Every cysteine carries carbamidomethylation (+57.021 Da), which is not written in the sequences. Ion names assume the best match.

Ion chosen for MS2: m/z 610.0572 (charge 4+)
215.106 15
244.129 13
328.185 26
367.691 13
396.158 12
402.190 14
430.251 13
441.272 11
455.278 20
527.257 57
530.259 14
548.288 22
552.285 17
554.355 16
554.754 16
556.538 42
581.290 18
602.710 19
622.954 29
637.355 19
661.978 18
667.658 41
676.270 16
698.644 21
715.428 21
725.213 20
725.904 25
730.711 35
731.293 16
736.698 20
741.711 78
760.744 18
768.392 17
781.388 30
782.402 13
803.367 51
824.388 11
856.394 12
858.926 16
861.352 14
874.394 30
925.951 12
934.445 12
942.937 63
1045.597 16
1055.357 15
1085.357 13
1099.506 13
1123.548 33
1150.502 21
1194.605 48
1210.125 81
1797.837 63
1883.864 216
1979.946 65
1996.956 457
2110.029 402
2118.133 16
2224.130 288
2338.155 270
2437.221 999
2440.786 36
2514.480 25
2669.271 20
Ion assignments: 215.106 b2, 244.129 y2-NH3, 328.185 b3, 402.190 y6²⁺, 441.272 b4, 527.257 y4, 554.355 b5, 556.538 y18⁴⁺, 741.711 y18³⁺, 782.402 b13²⁺, 803.367 y6, 856.394 y7-H2O, 874.394 y7, 1150.502 y9, 1883.864 y15, 1979.946 y16-NH3, 1996.956 y16, 2110.029 y17, 2338.155 y19, 2437.221 prec
Sequence: VDILISGHTHK(+86.04)FEAFEHENK
Estimated probability: 40%

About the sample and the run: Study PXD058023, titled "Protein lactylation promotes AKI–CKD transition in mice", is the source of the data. Sample from Mus musculus. The sample: material: kidney. The peptides result from digestion with trypsin. Instrument for these spectra: timsTOF Pro. Multiply charged fragments may be listed at their singly charged m/z, since the data were charge-deconvoluted.